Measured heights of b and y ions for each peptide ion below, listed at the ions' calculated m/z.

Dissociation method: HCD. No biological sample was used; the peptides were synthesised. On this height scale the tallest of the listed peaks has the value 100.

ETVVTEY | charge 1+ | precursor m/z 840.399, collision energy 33
231.098  100 (b2)
330.166  82 (b3)
429.234  20 (b4)
412.171  15 (y3)
182.081  8 (y1)
311.124  8 (y2)
530.282  7 (b5)
511.240  3 (y4)

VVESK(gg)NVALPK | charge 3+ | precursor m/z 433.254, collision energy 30
244.166  100 (y2)
428.287  25 (y4)
199.144  24 (b2)
147.113  14 (y1)
641.398  14 (y6)
357.250  13 (y3)
527.355  7 (y5)
485.788  6 (y8(2+))
970.568  6 (y8)
442.272  3 (y7(2+))
771.400  3 (b6)
328.187  2 (b3)
386.203  2 (b6(2+))
550.309  2 (y9(2+))
599.843  2 (y10(2+))
883.536  2 (y7)
415.219  1 (b4)

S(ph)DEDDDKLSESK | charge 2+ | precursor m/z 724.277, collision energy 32
234.145  100 (y2)
1036.479  61 (y9)
450.219  59 (y4)
583.265  49 (y10(2+))
563.304  43 (y5)
921.452  33 (y8)
147.113  30 (y1)
691.398  29 (y6)
806.425  28 (y7)
518.743  21 (y9(2+))
640.778  17 (y11(2+))
363.187  16 (y3)
1165.522  10 (y10)
461.230  8 (y8(2+))
283.033  4 (b2)
403.716  4 (y7(2+))
412.075  2 (b3)
1214.410  2 (b10)
1280.549  2 (y11)

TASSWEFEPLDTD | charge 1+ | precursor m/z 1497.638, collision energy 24
938.389  100 (b8)
560.256  99 (y5)
689.299  31 (y6)
836.367  20 (y7)
1364.600  20 (b12)
1263.553  19 (b11)
1148.526  14 (b10)
809.346  13 (b7)
662.278  9 (b6)
965.410  8 (y8)
1151.489  7 (y9)
1325.553  6 (y11)
1035.442  5 (b9)
1238.521  3 (y10)
533.235  2 (b5)
463.203  1 (y4)

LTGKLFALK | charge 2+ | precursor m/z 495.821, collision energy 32
439.279  100 (y8(2+))
776.503  99 (y7)
877.551  58 (y8)
147.113  46 (y1)
591.386  39 (y5)
478.302  34 (y4)
731.445  34 (b7)
388.755  28 (y7(2+))
215.139  27 (b2)
260.197  15 (y2)
331.234  14 (y3)
719.481  11 (y6)
400.255  9 (b4)
844.529  9 (b8)
360.244  7 (y6(2+))
513.340  7 (b5)
660.408  5 (b6)
366.226  1 (b7(2+))